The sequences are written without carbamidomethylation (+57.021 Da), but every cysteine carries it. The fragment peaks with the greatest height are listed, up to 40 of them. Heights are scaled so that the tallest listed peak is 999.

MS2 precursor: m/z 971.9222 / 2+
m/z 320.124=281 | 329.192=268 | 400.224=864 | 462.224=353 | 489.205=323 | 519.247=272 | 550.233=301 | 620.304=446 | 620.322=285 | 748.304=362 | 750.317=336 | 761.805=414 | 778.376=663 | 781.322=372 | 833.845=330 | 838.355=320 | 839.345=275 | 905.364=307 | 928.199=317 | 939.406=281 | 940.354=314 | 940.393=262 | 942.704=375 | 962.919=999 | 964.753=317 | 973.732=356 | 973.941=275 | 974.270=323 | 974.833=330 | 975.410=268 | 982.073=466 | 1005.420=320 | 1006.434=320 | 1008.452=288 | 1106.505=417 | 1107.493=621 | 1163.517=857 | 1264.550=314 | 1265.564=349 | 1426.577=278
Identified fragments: 329.19 = y3 | 400.22 = y4 | 620.32 = y6 | 778.38 = y8 | 1106.51 = y11 | 1163.52 = y12 | 1264.55 = y13 | 833.85 = y17++ | 462.22 = b4 | 519.25 = b5 | 1005.42 = b10 | 962.92 = precursor-H2O++ | 1265.56 = y13 M+1
Best match: LYQGGCTGPACGTGYAPGR
Reliability: 0.99
Mods: only the fixed ones; Elemental formula: C81H123N25O27S2; Monoisotopic mass: 1941.8462 Da; Precursor error: -8.4 ppm; Neutral mass: 1941.830 Da; Order not fixed by the main ion series: L1-Y2, Q3-G4, P9-A10, G12-T13, G14-Y15, P17-R19

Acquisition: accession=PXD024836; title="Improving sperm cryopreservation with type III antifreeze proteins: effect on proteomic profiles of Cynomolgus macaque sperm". The sample: organism: Macaca fascicularis; material: sperm. Digestion of the proteins employed trypsin. Instrument: timsTOF Pro.